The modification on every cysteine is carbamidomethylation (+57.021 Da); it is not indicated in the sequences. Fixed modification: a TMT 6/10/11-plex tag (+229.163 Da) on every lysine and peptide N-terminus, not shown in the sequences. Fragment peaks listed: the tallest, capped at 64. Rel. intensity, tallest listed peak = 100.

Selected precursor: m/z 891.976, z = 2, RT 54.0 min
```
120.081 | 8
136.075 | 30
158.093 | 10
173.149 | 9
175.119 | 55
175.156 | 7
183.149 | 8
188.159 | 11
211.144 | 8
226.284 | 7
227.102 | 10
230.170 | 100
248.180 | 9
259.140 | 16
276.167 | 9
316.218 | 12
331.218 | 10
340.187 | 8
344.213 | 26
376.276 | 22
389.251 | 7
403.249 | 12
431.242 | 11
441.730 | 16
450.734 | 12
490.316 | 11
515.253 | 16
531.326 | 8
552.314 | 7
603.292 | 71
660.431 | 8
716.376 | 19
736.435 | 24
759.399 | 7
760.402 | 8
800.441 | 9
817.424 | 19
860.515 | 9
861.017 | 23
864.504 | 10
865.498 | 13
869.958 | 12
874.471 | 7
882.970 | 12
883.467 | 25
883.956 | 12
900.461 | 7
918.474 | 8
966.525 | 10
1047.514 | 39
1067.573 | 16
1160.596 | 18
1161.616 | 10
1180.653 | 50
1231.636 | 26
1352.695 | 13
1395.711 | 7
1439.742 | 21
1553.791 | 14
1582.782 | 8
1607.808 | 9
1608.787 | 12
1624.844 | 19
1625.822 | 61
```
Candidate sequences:
1) NSGDITTELAYLTR (confidence 99%)
Modified residues: only the fixed ones
Formula: C74[13C]4H128N19[15N]O27
Calculated monoisotopic mass: 1781.9362 Da
Cleavages seen: 12 of 13
Protein: Leukocyte receptor cluster member 8 (LENG8, Q96PV6)
Location: 675-688
Species: Homo sapiens
Order taken from the database: G3-D4
Peak labels:
m/z 230.17: intact tag
m/z 603.29: b4
m/z 175.12: y1
m/z 1180.65: y10
m/z 1047.51: b8
m/z 136.08: Y immonium
m/z 344.21: b1
m/z 1231.64: b10
m/z 883.47: p-NH3++
m/z 736.44: y6
m/z 1439.74: y13
m/z 716.38: b5
m/z 817.42: b6
m/z 1160.60: b9
m/z 259.14: y2-NH3
m/z 1067.57: y9
m/z 1352.70: y12
m/z 403.25: a2
m/z 316.22: a1
m/z 882.97: p-H2O++
m/z 431.24: b2
m/z 158.09: y1-NH3
m/z 966.53: y8
m/z 276.17: y2
m/z 918.47: b7
m/z 900.46: b7-H2O
m/z 552.31: y4
m/z 389.25: y3

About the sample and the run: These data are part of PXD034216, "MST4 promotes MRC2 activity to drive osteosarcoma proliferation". The specimen is from Homo sapiens. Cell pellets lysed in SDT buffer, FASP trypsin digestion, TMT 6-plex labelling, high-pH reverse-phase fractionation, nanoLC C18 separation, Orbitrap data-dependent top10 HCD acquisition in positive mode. Experimental condition: strain: SaOS-2; material: osteosarcoma cells; tmt mix: MST4 overexpression and empty vector control, three replicates each. Protease used: trypsin. The instrument in this experiment was Orbitrap Fusion; ions were fragmented by HCD.